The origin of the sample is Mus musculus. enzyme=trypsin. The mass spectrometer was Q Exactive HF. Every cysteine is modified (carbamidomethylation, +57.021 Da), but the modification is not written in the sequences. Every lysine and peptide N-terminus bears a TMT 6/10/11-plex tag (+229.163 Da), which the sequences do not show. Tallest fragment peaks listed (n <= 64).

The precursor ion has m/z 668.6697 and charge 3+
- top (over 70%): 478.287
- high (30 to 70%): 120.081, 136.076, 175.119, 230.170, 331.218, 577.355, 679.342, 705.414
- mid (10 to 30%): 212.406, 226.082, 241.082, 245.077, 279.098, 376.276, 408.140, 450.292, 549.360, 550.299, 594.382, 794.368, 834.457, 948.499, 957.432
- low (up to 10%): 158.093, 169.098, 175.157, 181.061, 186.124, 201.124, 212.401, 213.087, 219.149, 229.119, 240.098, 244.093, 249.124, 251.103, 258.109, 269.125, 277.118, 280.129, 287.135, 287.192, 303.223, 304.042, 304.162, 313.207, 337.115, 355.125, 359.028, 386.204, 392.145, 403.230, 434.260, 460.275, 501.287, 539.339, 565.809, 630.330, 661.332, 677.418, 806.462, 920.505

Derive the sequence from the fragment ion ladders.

The 3+ precursor at m/z 668.6697 corresponds to a neutral mass of 2002.987 Da.

The y ladder begins at 19.018 (water plus a proton) and is read from the C-terminus:
y1 175.119: +156.101 = R
y2 304.162: +129.043 = E
y3 403.230: +99.068 = V
y4 550.299: +147.069 = F
y5 679.342: +129.043 = E
y6 794.368: +115.026 = D
y7 957.432: +163.064 = Y
From the end of the y ladder to the whole peptide (MH+): 1046.56 = unidentified residues

b ions, from the N-terminus, starting at a proton (1.007):
b1 331.218: +330.211 = T with the terminal +229.16
b2 478.287: +147.069 = F
b3 577.355: +99.068 = V
b4 705.414: +128.059 = Q
b5 834.457: +129.043 = E
b6 948.499: +114.042 = N

Given the precursor mass, the b ion at 948.499 and the y ion at 957.432 break bonds that are 99.07 apart: V

The match is TFVQENVYDEFVER (calculated mass 2002.984 Da).

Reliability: 0.99
Annotation: 120.081 immonium F, 136.076 immonium Y, 158.093 y1-NH3, 175.119 y1, 201.124 internal VE-CO, 226.082 internal EN-H2O, 229.119 internal VE, 230.170 intact tag, 240.098 internal QE-H2O, 244.093 internal EN, 245.077 internal DE, 249.124 internal EF-CO, 251.103 internal YD-CO, 258.109 internal QE, 277.118 internal EF, 279.098 internal YD, 287.135 y2-NH3, 303.223 a1, 304.162 y2, 331.218 b1, 386.204 y3-NH3, 392.145 internal DEF, 403.230 y3, 408.140 internal YDE, 450.292 a2, 460.275 b2-H2O, 478.287 b2, 549.360 a3, 550.299 y4, 577.355 b3, 661.332 y5-H2O, 677.418 a4, 679.342 y5, 705.414 b4, 794.368 y6, 806.462 a5, 834.457 b5, 920.505 a6, 948.499 b6, 957.432 y7